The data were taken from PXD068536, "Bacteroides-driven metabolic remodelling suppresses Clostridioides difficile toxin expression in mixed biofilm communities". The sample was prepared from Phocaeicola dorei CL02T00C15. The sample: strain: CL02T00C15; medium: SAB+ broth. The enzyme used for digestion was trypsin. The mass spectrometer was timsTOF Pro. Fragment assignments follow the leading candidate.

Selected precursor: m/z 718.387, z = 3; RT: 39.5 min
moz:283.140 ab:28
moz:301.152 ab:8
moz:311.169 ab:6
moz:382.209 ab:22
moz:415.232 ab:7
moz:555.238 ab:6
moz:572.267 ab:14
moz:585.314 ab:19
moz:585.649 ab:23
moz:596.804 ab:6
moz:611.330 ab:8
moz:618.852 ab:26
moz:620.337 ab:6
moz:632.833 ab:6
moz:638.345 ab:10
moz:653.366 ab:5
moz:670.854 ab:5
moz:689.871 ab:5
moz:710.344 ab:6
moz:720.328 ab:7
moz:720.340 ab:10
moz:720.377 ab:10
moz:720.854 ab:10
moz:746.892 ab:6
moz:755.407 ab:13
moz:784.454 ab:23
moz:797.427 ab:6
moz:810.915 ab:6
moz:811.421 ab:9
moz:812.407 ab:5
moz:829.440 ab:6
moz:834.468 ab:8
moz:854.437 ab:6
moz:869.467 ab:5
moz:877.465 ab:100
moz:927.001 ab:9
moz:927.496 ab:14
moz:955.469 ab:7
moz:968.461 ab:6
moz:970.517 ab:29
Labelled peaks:
y7	797.43
y14^2	755.41
y16^2	877.47
y17^2	927.00
y18^2	970.52
b3	301.15
y14-NH3^2	746.89
b3-H2O	283.14
b4-H2O	382.21
int PFGI	415.23
y17^2 M+1	927.50
Sequence: NVSVPFGITTPDKPHISSTR, fairly high
Chemical formula: C95H153N27O30
Matched intensity: 47%
Bonds covered: 5 of 19
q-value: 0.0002
Stretches of unproven order: N1-V2, P5-F6, G7-K13, P14-R20